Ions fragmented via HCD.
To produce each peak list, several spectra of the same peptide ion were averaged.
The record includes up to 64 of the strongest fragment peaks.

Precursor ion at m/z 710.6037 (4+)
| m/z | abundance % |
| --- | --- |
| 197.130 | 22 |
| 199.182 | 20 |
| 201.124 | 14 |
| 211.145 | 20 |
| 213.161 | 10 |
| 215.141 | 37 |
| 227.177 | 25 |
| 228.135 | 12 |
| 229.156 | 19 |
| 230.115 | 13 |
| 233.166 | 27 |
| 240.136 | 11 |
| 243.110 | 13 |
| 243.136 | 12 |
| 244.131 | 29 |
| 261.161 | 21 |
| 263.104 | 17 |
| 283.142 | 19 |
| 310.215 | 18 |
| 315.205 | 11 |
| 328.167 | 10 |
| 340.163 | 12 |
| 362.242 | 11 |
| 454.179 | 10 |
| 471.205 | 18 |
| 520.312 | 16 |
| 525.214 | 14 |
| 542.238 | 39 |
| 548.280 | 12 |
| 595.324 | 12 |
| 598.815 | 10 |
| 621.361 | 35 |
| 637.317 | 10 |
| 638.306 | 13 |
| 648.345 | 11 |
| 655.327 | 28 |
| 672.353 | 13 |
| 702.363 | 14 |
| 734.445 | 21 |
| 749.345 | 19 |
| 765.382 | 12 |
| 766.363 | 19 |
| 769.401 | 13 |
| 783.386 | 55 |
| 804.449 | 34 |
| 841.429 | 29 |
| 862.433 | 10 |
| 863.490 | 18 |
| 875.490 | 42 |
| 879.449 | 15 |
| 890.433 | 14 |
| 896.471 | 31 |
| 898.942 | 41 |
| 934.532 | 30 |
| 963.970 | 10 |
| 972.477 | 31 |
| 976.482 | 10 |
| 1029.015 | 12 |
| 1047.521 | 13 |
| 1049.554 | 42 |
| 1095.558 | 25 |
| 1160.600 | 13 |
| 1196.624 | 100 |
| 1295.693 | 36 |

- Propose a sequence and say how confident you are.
  MGPGQALQLFDGSNQVFDAEITSASKK, very strong, 99%

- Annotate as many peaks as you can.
  362.242: y3+
520.312: y5+
621.361: y6+
734.445: y7+
863.490: y8+
934.532: y9+
1049.554: y10+
1196.624: y11+
598.815: y11++
1295.693: y12+
648.345: y12++
769.401: y14++
841.429: y16++
898.942: y17++
972.477: y18++
1029.015: y19++
471.205: b5+
542.238: b6+
655.327: b7+
783.386: b8+
896.471: b9+
890.433: y17-NH3++
963.970: y18-NH3++
454.179: b5-NH3+
525.214: b6-NH3+
637.317: b7-H2O+
638.306: b7-NH3+
765.382: b8-H2O+
766.363: b8-NH3+
879.449: b9-NH3+
197.130: IT-H2O internal
215.141: IT internal
228.135: QV internal
233.166: LF-CO internal
243.110: NQ internal
243.136: EI internal
261.161: LF internal
263.104: FD internal
283.142: PGQ internal
340.163: GPGQ internal
595.324: PGQALQ internal

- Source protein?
  Ribosomal RNA small subunit methyltransferase E (rsmE, P0AGL7), residues 34 to 60.

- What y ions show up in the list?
  y3, y5, y6, y7, y8, y9, y10, y11, y12, y14, y16, y17, y18 and y19.